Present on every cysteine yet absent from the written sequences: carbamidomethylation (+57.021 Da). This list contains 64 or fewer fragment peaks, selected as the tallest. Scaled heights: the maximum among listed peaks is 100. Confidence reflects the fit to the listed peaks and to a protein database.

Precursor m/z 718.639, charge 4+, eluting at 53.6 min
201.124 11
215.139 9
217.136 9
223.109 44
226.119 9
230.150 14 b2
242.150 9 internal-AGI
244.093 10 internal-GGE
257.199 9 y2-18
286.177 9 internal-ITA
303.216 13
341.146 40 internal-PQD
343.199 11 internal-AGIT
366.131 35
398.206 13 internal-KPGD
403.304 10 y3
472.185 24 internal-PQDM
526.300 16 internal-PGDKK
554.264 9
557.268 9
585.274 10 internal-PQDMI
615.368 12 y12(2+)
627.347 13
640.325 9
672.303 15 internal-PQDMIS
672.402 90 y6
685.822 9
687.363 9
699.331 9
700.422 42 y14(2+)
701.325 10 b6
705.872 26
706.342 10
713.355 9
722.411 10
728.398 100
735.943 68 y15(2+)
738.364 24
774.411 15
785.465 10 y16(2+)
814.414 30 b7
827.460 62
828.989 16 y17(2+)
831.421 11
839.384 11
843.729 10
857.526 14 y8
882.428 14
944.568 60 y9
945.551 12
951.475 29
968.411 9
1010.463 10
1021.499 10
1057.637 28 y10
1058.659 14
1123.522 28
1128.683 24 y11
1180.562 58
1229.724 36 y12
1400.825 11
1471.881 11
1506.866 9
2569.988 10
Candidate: TKPQDMISAGGESVAGITAISGKPGDKKK (secure, 99%)
Mods: none | Chemical formula: C122H211N35O42S | Theoretical neutral mass: 2870.5172 Da | Taxon: Homo sapiens

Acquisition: Source species: Homo sapiens. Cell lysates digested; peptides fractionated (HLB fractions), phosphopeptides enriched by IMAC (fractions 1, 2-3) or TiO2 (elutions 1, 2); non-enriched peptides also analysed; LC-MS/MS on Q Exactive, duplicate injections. The sample: material: cultured colon cancer cells; method: Q Exactive LC-MS/MS. The protease used was trypsin. Frag. method: HCD.